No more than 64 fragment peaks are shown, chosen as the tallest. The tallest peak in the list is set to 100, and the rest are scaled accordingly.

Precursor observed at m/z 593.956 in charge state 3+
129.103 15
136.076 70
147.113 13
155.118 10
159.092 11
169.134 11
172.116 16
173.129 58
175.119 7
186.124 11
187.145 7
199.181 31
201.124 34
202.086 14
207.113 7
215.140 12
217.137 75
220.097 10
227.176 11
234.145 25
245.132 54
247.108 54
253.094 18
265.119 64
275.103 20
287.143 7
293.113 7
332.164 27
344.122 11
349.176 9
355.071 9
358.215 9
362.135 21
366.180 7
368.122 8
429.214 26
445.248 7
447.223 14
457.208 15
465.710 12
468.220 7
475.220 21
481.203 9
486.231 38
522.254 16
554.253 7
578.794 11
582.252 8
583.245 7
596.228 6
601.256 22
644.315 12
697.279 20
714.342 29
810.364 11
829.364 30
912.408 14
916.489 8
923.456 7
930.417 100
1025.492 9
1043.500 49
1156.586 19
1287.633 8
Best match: EYSIMLITDLDHDSK - 0.99
Modifications: none | Cleavages seen: 12 of 14 | Precursor neutral mass: 1778.846 Da | Order taken from the database: E1-Y2, S3-I4
Identified fragments: 129.103 (y1-H2O+), 136.076 (imm(Y)), 147.113 (y1+), 173.129 (int. SI-CO), 187.145 (int. IT-CO), 199.181 (int. LI-CO), 201.124 (int. SI), 215.140 (int. IT), 217.137 (int. IM-CO), 227.176 (int. LI), 234.145 (y2+), 245.132 (int. IM), 253.094 (int. DH), 265.119 (a2+), 275.103 (b2-H2O+), 293.113 (b2+), 332.164 (int. SIM), 349.176 (y3+), 358.215 (int. IML), 362.135 (b3-H2O+), 366.180 (int. LDH), 368.122 (int. DHD), 445.248 (int. SIML), 465.710 (y8++), 468.220 (y4-H2O+), 475.220 (b4-H2O+), 481.203 (int. DLDH), 486.231 (y4+), 522.254 (y9++), 578.794 (y10++), 583.245 (y5-H2O+), 601.256 (y5+), 644.315 (y11++), 714.342 (y6+), 829.364 (y7+), 912.408 (y8-H2O+), 930.417 (y8+), 1025.492 (y9-H2O+), 1043.500 (y9+), 1156.586 (y10+), 1287.633 (y11+)

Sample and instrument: Enzyme: trypsin. Fragmentation method: HCD.